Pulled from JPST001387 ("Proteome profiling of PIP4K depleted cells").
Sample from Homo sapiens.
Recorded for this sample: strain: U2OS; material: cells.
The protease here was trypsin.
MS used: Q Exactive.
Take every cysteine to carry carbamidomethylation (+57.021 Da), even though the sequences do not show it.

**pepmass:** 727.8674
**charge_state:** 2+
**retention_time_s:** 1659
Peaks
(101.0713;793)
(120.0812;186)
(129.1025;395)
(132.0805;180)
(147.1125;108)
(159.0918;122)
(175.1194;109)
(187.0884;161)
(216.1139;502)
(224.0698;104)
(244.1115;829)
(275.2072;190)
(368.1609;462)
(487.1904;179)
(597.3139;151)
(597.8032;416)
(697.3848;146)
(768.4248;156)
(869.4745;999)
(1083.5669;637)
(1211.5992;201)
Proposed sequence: GWQDVTATSAYKK [0.99]
Modified residues: none
Error: +0.1 ppm
Bond coverage: 8 of 12
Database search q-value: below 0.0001
Source protein: Tumor protein D52 (TPD52, P55327)
Residues: 126-138
Measured neutral mass: 1453.720 Da
Fragment assignments: 101.0713 imm(Q), 129.1025 y1-H2O, 147.1125 y1, 159.0918 imm(W), 216.1139 a2, 244.1115 b2, 275.2072 y2, 487.1904 b4, 597.3139 y11-H2O 2+, 597.8032 y11-NH3 2+, 697.3848 y6, 768.4248 y7, 869.4745 y8, 1083.5669 y10